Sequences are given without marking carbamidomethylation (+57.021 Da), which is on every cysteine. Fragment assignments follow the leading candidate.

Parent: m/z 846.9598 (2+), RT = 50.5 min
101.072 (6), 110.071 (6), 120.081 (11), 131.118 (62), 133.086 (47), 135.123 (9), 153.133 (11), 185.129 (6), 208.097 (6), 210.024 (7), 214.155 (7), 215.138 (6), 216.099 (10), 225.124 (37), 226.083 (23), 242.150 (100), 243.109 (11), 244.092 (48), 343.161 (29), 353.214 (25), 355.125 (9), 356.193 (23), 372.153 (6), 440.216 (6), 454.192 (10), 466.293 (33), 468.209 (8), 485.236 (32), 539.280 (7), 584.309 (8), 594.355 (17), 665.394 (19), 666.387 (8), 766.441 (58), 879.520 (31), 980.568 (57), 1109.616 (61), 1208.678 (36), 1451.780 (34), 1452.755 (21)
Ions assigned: {"y1 +K[+6.0201]": 153.133, "y3 +AE": 353.214, "y4 +L": 466.293, "y5 +Q": 594.355, "y6 +A": 665.394, "y7 +T": 766.441, "y8 +L": 879.520, "y9 +T": 980.568, "y10 +E": 1109.616, "y11 +V": 1208.678, "y13 +NE": 1451.780, "b2 +LQ": 242.150, "b3 +N": 356.193, "b4 +E": 485.236, "b5 +V": 584.309, "y1-H2O": 135.123, "b2-NH3": 225.124, "b4-NH3": 468.209, "a2": 214.155, "LA internal": 185.129, "TL internal": 215.138, "NE-CO internal": 216.099, "NE-H2O internal": 226.083, "QN internal": 243.109, "NE internal": 244.092, "NEV internal": 343.161, "QNE internal": 372.153, "imm. Q": 101.072}
Proposed sequence: LQNEVETLTAQLAEK[+6.0201]
Match confidence: high
Other possibilities: none found
Modifications: a heavy SILAC label on K15
Precursor error: +0.8 ppm
Share of listed intensity explained: 79%
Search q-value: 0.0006
Taxon: Mus musculus
Precursor neutral mass: 1691.905 Da
Order taken from the database: L1-Q2, A13-E14

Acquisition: The specimen is from Mus musculus. The study asks whether TET1 has catalytic activity-independent functions at bivalent genes in mouse embryonic stem cells by mapping its protein interactome. FLAG-tagged TET1 immunoprecipitates were compared with empty-vector immunoprecipitates by SILAC, in two label-swapped biological replicates. Protease used: trypsin. Spectra from LTQ Orbitrap Velos, fragmentation method HCD.